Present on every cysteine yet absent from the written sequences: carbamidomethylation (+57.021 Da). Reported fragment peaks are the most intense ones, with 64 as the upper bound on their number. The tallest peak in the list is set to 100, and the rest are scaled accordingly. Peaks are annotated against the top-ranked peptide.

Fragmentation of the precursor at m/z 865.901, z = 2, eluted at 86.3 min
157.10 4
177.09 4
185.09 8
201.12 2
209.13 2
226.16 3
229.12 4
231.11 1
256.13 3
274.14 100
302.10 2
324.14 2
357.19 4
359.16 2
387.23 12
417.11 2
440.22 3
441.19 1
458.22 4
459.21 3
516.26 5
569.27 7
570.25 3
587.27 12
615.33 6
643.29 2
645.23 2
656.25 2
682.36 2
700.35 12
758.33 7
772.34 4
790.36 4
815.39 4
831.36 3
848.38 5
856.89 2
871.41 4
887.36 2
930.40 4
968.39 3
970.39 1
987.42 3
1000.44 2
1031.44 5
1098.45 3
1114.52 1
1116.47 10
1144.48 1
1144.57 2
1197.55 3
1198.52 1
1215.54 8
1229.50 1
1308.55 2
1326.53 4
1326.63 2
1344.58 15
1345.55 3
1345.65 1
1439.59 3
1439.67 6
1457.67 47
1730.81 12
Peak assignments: {"274.14": "y3 +PSA", "387.23": "y4 +I", "516.26": "y5 +E", "615.33": "y6 +V", "1031.44": "y10", "229.12": "b2 +DL", "458.22": "b4 +QT", "587.27": "b5 +E", "700.35": "b6 +I", "815.39": "b7 +D", "930.40": "b8 +D", "987.42": "b9 +G", "1116.47": "b10 +E", "1215.54": "b11 +V", "1344.58": "b12 +E", "1457.67": "b13 +I", "256.13": "y3-18", "440.22": "b4-18", "441.19": "b4-17", "570.25": "b5-17", "970.39": "b9-17", "1098.45": "b10-18", "1198.52": "b11-17", "1439.67": "b13-18", "201.12": "a2", "856.89": "precursor-18^2", "157.10": "int(PS-28)", "185.09": "int(PS)", "359.16": "int(QTE)", "459.21": "int(TEID)"}
Suggested sequence: DLQTEIDDGEVEIPSA [99%]
Elemental formula: C72H115N17O32
Cleavages seen: 11 of 15
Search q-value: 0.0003
Measured neutral mass: 1729.787 Da
Residues the ladder does not order: D1-L2, Q3-T4, P14-A16

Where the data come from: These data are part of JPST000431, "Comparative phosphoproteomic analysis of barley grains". Sample conditions: organism: Hordeum vulgare; material: seed embryo; extract: phosphopeptide enrichment (HAMMOC). For digestion, trypsin was used. MS/MS acquired on TripleTOF 5600.